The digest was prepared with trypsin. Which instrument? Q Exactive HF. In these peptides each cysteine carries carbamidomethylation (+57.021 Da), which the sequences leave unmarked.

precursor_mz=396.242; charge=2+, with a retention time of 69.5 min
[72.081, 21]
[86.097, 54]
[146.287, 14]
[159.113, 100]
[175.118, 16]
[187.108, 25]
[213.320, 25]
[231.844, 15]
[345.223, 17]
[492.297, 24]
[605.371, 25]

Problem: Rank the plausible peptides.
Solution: SVLFLGR
ID confidence: 0.99

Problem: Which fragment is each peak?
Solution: [(159.113, "a2"), (86.097, "L/I immonium"), (605.371, "y5"), (187.108, "b2"), (492.297, "y4"), (72.081, "V immonium"), (345.223, "y3"), (175.118, "y1")]